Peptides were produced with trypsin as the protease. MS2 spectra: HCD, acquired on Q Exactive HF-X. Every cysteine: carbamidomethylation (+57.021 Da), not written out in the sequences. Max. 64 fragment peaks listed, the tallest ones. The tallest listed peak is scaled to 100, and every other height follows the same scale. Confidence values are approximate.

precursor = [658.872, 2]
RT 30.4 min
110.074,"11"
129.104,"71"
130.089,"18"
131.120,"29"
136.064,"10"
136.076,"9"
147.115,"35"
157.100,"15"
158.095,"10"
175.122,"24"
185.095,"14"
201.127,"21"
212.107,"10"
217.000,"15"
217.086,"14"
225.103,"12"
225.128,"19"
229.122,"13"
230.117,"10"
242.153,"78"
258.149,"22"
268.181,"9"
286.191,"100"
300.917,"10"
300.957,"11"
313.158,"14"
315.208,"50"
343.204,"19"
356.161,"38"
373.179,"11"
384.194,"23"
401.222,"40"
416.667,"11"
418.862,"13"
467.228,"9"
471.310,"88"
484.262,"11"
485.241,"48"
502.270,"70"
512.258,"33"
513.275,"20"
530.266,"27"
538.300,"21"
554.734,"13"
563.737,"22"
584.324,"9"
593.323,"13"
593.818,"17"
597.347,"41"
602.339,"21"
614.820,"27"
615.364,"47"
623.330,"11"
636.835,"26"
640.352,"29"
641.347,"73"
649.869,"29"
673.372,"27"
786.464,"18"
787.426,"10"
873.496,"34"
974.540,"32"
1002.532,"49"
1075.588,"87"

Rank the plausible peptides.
{"IQTTSLSDPAKR": "confident, 99%"}

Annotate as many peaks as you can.
286.19 [y2-NH3], 471.31 [y4], 1075.59 [y10], 242.15 [b2], 315.21 [a3], 873.50 [y8], 974.54 [y9], 649.87 [p-H2O^2+], 673.37 [y6], 175.12 [y1], 538.30 [y10^2+], 513.28 [b5-H2O], 343.20 [b3], 225.13 [b2-NH3], 786.46 [y7], 593.82 [y11-NH3^2+], 593.32 [y11-H2O^2+], 158.10 [y1-NH3]

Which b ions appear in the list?
b2 and b3.

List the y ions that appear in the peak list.
y1, y4, y6, y7, y8, y9 and y10.

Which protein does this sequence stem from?
Peptide ABC transporter substrate-binding protein (CKN69_08225, A0A2R7ZZ86, Carnobacterium divergens), residues 496 to 507.